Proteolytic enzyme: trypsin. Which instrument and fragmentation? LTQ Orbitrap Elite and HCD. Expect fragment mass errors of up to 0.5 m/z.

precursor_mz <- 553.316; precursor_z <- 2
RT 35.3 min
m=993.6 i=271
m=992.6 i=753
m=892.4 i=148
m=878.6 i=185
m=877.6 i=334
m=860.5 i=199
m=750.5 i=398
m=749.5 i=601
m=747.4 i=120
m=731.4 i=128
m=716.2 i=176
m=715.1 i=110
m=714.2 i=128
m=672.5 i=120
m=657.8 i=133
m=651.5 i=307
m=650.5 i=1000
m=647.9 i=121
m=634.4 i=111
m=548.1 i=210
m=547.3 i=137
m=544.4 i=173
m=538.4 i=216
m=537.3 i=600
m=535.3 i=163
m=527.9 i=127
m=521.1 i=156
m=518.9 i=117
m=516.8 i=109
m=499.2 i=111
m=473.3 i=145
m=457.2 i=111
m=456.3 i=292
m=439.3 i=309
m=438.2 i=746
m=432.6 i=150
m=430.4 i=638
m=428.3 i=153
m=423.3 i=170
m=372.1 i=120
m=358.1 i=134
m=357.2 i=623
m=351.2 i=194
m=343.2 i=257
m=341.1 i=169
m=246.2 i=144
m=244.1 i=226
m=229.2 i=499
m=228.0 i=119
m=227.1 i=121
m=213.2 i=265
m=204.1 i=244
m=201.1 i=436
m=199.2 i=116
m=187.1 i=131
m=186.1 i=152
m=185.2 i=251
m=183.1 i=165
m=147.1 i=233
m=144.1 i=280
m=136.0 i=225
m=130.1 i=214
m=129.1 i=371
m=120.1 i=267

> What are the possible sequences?
IDQVLVSFGK
Assignment confidence: 99%

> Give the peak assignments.
120.1,F immonium
129.1,y1-18
147.1,y1
201.1,a2
204.1,y2
229.2,b2
351.2,y3
357.2,b3
358.1,b3 isotope
428.3,a4
438.2,y4
456.3,b4
457.2,b4 isotope
537.3,y5
538.4,y5 isotope
544.4,prec-18^2+
650.5,y6
651.5,y6 isotope
749.5,y7
860.5,y8-17
877.6,y8
878.6,y8 isotope
992.6,y9
993.6,y9 isotope

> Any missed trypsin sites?
Missed cleavages: none.

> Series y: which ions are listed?
y1, y2, y3, y4, y5, y6, y7, y8 and y9.

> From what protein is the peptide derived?
Signal recognition particle receptor FtsY (ftsY, B8I7R9, Ruminiclostridium cellulolyticum), residues 22 to 31.

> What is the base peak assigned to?
The peak at m/z 650.5 is y6: the last 6 residues (LVSFGK), charge 1+.